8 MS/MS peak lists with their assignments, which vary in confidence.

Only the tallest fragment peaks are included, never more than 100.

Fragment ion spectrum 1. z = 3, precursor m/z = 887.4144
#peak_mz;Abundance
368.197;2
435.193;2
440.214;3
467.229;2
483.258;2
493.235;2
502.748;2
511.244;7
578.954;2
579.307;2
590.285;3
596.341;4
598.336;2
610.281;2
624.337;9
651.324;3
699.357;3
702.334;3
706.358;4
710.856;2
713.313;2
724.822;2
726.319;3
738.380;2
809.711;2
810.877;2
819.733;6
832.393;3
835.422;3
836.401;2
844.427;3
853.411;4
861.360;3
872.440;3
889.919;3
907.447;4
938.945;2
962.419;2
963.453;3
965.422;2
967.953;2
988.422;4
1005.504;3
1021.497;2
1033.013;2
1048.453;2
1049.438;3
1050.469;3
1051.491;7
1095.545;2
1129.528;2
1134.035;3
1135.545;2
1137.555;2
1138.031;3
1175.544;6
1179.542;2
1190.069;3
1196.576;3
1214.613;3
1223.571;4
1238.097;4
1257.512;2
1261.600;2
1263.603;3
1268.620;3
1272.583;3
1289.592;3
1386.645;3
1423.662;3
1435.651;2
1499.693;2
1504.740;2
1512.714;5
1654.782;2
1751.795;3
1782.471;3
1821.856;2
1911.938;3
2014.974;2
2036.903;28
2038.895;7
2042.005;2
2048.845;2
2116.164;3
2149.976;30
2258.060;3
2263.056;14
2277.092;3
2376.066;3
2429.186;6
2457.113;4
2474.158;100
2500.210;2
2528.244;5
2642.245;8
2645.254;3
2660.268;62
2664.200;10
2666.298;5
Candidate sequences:
* DAPNLIC(cam)TPHAAWYSEQASIEMR - highly likely, 90%
Elemental formula: C115H174N32O37S2
Explained intensity: 41%
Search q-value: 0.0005
Residues the ladder does not order: D1-A2, P3-N4, T8-A12, W13-Y14, E16-Q17, A18-R23
Peak labels: 483.258 [a5]; 493.235 [b5-H2O]; 511.244 [b5]; 596.341 [a6]; 624.337 [b6]; 706.358 [y6]; 938.945 [y16^2]; 963.453 [y8]; 965.422 [b9-NH3]; 1048.453 [b19-NH3^2]; 1050.469 [y9]; 1261.600 [b12]; 2036.903 [y17]; 2149.976 [y18]; 2263.056 [y19]; 2457.113 [y21-NH3]; 2474.158 [y21]

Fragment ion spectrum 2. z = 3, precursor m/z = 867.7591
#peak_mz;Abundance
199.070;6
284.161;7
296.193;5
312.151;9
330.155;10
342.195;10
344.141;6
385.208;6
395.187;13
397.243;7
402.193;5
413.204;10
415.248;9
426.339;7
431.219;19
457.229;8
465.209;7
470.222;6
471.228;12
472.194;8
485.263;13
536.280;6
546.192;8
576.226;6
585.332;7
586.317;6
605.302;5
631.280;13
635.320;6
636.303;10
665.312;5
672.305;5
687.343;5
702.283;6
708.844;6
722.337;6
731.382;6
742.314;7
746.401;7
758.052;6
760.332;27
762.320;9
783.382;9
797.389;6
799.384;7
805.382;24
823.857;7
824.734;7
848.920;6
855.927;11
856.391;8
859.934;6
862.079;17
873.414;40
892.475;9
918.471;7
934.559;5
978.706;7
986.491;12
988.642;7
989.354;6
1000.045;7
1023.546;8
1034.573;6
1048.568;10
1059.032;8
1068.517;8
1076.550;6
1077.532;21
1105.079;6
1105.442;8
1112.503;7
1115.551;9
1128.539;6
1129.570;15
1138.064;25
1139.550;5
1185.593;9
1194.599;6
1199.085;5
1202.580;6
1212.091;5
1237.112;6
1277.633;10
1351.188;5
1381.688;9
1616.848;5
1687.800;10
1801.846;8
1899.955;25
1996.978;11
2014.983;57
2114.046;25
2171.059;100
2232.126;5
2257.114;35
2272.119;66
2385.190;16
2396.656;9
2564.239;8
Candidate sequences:
* ESLTGVDVLREEASEILEEMSHK - almost certain, 99%
Elemental formula: C109H181N29O42S
Explained intensity: 50%
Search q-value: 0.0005
Residues the ladder does not order: E1-S2, V8-L9, R10-A13, E19-K23
Peak labels: 199.070 [b2-H2O]; 312.151 [b3-H2O]; 413.204 [b4-H2O]; 431.219 [b4]; 470.222 [b5-H2O]; 485.263 [EILE internal]; 631.280 [y5]; 742.314 [y6-H2O]; 760.332 [y6]; 783.382 [b8-H2O]; 799.384 [b15-H2O^2]; 855.927 [b16-H2O^2]; 856.391 [y7-NH3]; 862.079 [p-NH3^3]; 873.414 [y7]; 986.491 [y8]; 1077.532 [y19-NH3^2]; 1115.551 [y9]; 1202.580 [y10]; 1381.688 [b13-H2O]; 1687.800 [y14]; 1899.955 [y16]; 1996.978 [y17-H2O]; 2014.983 [y17]; 2114.046 [y18]; 2171.059 [y19]; 2272.119 [y20]; 2385.190 [y21]

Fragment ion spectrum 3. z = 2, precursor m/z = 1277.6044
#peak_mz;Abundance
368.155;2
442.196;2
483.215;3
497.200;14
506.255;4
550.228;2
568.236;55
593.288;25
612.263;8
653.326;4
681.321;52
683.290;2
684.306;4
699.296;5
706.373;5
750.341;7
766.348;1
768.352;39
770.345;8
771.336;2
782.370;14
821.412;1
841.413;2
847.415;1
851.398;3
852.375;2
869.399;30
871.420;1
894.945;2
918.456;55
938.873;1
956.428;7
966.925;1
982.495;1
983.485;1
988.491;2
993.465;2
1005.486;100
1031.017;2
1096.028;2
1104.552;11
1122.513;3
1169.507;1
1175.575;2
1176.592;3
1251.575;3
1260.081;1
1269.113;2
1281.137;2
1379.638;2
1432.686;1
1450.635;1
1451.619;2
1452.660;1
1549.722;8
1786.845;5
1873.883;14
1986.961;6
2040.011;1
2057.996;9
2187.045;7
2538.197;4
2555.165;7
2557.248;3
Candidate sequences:
* VC(cam)LSQGGRVFC(cam)VGESQSVDDLNK - about even, 45%
* PANLQEDSVTPAAGFRC(cam)TFC(cam)KGK - less likely, 10%
* something unlisted - about even, 45%
Peak labels for the first candidate: 684.306 [b7-H2O]; 766.348 [b14-H2O^2]; 841.413 [b8-NH3]; 918.456 [y8]; 1005.486 [y9]; 1104.552 [b10]; 1269.113 [p-NH3^2]; 1450.635 [y13]; 1549.722 [b14]

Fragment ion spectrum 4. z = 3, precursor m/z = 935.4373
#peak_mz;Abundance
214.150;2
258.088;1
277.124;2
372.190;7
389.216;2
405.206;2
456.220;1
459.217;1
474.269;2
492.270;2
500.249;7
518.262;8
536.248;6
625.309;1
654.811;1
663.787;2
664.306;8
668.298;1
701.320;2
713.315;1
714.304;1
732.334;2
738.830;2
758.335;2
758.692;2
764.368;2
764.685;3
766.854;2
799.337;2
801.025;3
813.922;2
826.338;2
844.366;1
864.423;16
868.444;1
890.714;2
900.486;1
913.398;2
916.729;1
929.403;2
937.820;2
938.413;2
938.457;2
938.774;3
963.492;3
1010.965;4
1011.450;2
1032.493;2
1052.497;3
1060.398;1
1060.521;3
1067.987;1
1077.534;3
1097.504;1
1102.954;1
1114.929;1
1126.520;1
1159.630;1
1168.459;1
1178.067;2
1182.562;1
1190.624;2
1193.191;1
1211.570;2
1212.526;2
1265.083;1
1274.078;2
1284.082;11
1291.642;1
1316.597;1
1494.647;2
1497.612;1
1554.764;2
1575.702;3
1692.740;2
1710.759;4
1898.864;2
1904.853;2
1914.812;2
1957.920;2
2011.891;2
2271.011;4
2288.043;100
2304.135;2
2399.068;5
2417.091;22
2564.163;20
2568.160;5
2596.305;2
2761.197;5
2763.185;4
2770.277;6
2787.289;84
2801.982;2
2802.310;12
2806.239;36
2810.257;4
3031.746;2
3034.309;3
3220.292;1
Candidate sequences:
* (pyro)-QIFEPGLGM(ox)EHC(cam)DTLNVSLQMGSNK - highly likely, 90%
Elemental formula: C118H186N32O41S3
Explained intensity: 10%
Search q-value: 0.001
Residues the ladder does not order: Q1-F3, E4-T14, S18-L19, G22-K25
Peak labels: 372.190 [b3]; 405.206 [y4]; 536.248 [y5]; 664.306 [y6]; 864.423 [y8]; 963.492 [y9]; 1060.521 [y10-NH3]; 1077.534 [y10]; 1190.624 [y11]

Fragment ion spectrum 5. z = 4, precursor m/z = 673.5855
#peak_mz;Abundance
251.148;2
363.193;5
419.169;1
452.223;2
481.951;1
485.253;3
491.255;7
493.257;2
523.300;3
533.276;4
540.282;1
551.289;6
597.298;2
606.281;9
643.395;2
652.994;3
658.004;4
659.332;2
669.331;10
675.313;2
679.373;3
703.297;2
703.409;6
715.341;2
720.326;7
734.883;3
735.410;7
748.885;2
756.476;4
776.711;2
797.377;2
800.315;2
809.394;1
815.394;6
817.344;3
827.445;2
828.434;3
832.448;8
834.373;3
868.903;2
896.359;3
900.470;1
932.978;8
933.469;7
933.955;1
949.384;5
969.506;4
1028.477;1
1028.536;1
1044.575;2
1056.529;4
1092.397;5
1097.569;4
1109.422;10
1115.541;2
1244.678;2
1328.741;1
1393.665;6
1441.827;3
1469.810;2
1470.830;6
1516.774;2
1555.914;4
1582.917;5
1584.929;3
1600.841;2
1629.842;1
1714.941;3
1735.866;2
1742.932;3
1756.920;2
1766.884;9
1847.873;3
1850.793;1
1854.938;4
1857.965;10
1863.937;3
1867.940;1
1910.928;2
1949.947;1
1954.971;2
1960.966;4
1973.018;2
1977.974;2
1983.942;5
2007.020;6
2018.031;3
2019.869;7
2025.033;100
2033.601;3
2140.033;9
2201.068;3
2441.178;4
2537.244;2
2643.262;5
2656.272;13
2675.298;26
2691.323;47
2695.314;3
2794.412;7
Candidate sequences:
* HLNSVYLKC(cam)KILIC(cam)DNNDQTSR - almost certain, 99%
Elemental formula: C113H187N35O37S2
Explained intensity: 37%
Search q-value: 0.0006
Residues the ladder does not order: H1-L2, N3-S4, K10-L12, T20-R22
Peak labels: 251.148 [b2]; 363.193 [y3]; 452.223 [b4]; 491.255 [y4]; 523.300 [a5]; 533.276 [b5-H2O]; 551.289 [b5]; 606.281 [y5]; 658.004 [b16^3]; 669.331 [p-NH3^4]; 703.297 [y6-NH3]; 720.326 [y6]; 735.410 [b12^2]; 817.344 [y7-NH3]; 827.445 [b7]; 834.373 [y7]; 868.903 [y14^2]; 949.384 [y8]; 1092.397 [y9-NH3]; 1097.569 [b9-H2O]; 1109.422 [y9]; 1115.541 [b9]; 1441.827 [a12]; 1469.810 [b12]; 1582.917 [b13]; 1714.941 [a14]; 1742.932 [b14]; 1847.873 [y15-NH3]; 1857.965 [b15]; 1954.971 [b16-NH3]; 1960.966 [y16-NH3]; 1977.974 [y16]; 2201.068 [b18]; 2441.178 [y20]; 2537.244 [y21-NH3]; 2691.323 [p]

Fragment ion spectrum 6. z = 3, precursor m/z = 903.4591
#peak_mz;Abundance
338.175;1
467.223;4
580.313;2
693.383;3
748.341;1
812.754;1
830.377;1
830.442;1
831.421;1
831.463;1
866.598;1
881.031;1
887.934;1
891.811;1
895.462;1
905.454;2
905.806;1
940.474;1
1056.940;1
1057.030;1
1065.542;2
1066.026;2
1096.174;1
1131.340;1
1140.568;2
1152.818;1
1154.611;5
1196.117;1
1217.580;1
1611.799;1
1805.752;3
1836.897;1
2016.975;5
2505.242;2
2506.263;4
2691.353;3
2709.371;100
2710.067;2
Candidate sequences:
* SHIEIIHGYATFADGPRPTVEVNGK - highly likely, 90%
Elemental formula: C121H186N34O37
Explained intensity: 11%
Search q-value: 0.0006
Residues the ladder does not order: S1-E4, G8-V22, G24-K25
Peak labels: 467.223 [b4]; 580.313 [b5]; 693.383 [b6]; 830.442 [b7]; 1196.117 [b22^2]; 2505.242 [b23]; 2506.263 [b23 13C]

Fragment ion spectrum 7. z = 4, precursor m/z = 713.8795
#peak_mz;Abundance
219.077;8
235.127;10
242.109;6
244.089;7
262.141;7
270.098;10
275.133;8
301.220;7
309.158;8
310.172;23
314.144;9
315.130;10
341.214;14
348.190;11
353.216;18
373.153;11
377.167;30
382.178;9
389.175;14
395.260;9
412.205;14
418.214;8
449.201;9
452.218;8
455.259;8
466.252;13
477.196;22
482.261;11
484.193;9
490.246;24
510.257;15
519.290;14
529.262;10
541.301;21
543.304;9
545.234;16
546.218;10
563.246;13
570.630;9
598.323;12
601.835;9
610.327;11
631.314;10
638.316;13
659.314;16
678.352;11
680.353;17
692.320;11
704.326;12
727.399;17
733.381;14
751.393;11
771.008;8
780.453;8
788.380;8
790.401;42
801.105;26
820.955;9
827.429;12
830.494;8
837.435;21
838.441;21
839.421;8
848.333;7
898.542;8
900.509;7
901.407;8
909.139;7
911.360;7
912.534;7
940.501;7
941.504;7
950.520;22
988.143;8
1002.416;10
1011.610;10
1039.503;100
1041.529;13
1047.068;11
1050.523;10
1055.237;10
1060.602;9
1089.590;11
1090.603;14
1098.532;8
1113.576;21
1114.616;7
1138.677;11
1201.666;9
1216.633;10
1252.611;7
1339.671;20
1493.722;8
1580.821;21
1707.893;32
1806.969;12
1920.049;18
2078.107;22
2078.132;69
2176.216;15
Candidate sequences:
* EGTFQIVGTLVKPESVKPDFAVEAYK - highly likely, 90%
Elemental formula: C132H206N30O40
Explained intensity: 28%
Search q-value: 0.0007
Residues the ladder does not order: E1-Q5, I6-V7, G8-T9, P13-K17, P18-D19, A21-V22, E23-A24, Y25-K26
Peak labels: 310.172 [y2]; 510.257 [y4]; 541.301 [PESVK internal]; 545.234 [b5-H2O]; 546.218 [b5-NH3]; 563.246 [b5]; 659.314 [b6-NH3]; 680.353 [y6]; 790.401 [y14^2]; 827.429 [y7]; 1039.503 [y9]; 1113.576 [b21-H2O^2]; 1707.893 [y15]; 1806.969 [y16]; 1920.049 [y17]; 2078.107 [y19]

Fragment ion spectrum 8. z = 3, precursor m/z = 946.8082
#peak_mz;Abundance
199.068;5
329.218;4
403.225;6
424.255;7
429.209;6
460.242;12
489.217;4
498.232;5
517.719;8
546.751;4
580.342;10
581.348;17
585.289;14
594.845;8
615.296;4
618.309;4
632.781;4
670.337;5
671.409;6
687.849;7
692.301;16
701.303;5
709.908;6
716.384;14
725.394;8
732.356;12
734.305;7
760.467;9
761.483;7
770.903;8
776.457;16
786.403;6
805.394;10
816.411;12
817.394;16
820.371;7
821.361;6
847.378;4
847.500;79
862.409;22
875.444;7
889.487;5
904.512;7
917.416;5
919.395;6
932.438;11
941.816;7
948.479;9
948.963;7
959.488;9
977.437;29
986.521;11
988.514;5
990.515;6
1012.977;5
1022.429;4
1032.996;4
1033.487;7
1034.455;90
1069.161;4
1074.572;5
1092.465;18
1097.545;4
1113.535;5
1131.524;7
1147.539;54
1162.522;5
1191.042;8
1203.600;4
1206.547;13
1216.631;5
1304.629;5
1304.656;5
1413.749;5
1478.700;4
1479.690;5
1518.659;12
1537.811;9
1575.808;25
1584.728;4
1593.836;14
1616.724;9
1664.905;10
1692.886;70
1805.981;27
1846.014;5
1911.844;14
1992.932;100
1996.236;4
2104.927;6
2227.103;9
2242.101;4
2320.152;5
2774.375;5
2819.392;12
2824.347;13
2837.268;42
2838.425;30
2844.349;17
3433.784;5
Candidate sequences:
* SPKPVAPVAPPFSSSSGVLGNGLC(cam)ELDR - highly likely, 90%
Elemental formula: C124H200N34O40S
Explained intensity: 28%
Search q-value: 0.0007
Residues the ladder does not order: S1-A6, P7-V8, P10-F12, S16-G17, G20-N21, C24-E25, L26-R28
Peak labels: 403.225 [y3]; 424.255 [b9^2]; 580.342 [b6]; 594.845 [b12^2]; 692.301 [y5]; 716.384 [b15-H2O^2]; 725.394 [b15^2]; 776.457 [b8]; 805.394 [y6]; 847.500 [b9]; 862.409 [y7]; 1033.487 [y9]; 1575.808 [b17-H2O]; 1593.836 [b17]; 1664.905 [a18]; 1692.886 [b18]; 1805.981 [b19]; 2242.101 [y22-NH3]

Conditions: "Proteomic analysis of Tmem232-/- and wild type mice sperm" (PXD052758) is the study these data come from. The specimen is from Mus musculus. The digest was prepared with trypsin. Tandem mass spectra were obtained on timsTOF Pro. Charge deconvolution was applied to those fragments whose charge was readable.